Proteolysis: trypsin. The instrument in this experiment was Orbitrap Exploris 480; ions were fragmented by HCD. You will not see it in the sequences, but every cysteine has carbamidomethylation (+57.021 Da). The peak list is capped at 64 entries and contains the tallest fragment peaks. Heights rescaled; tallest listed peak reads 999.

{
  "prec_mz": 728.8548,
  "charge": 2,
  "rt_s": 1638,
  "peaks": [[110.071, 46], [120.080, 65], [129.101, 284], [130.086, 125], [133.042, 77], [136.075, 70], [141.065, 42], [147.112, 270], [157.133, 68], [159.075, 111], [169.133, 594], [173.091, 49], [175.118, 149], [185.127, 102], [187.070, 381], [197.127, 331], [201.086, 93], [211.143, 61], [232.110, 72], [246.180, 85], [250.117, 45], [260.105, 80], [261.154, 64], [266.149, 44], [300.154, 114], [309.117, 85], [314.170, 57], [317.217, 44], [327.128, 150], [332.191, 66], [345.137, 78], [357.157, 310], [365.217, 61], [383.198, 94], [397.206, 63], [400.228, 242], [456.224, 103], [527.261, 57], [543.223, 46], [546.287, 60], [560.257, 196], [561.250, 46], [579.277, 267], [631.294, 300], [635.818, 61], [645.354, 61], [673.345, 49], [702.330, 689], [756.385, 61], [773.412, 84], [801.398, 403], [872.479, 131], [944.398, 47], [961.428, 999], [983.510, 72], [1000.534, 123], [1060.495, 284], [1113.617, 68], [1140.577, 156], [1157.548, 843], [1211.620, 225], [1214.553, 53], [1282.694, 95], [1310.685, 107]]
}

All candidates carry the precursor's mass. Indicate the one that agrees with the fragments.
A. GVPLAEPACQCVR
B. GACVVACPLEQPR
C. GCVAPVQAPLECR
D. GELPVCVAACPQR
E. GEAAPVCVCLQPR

Which one? D, GELPVCVAACPQR.

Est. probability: 0.99
Assignments: y1 = 175.118, y3 = 400.228, y4 = 560.257, y5 = 631.294, y6 = 702.330, y7 = 801.398, y8 = 961.428, y9 = 1060.495, y10 = 1157.548, y10 2+ = 579.277, y11 2+ = 635.818, b2 = 187.070, b3 = 300.154, b4 = 397.206, y3-NH3 = 383.198, y8-NH3 = 944.398, a2 = 159.075, internal PV-CO = 169.133, internal PV = 197.127, internal LP = 211.143, internal VC-CO = 232.110, internal VC = 260.105, internal PVC = 357.157, internal PVCV = 456.224, internal PVCVA = 527.261, imm. C(cam) = 133.042
Probable co-eluting peptide: ESQIQVQVDVAGGK (2+), giving y1 = 147.112, y3 = 261.154, y4 = 332.191, b3 = 345.137, y6 = 546.287, y7 = 645.354, y8 = 773.412, y9 = 872.479, y10 = 1000.534, y11 = 1113.617